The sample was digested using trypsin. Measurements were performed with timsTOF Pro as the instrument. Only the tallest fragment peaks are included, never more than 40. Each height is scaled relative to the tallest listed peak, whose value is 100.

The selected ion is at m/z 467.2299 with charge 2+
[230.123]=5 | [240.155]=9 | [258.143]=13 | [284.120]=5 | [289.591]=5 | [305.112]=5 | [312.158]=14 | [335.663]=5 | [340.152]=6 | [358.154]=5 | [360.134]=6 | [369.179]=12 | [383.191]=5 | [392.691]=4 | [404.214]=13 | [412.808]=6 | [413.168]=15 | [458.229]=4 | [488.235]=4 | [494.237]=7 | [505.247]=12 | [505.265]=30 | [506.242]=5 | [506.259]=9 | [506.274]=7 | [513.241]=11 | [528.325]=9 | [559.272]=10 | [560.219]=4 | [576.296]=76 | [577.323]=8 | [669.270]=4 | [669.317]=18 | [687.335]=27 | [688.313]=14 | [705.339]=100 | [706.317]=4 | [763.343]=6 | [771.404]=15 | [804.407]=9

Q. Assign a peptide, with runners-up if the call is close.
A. EVEATEQK
P(correct): 99%
Competing matches: none close

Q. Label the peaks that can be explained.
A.
258.143 → y2-NH3
340.152 → b3-H2O
358.154 → b3
404.214 → y3
458.229 → precursor-H2O^2
488.235 → y4-NH3
505.265 → y4
559.272 → y5-NH3
576.296 → y5
687.335 → y6-H2O
688.313 → y6-NH3
705.339 → y6
804.407 → y7

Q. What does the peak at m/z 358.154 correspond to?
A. Identity of m/z 358.154: b3 - the first 3 residues (EVE), charge 1+.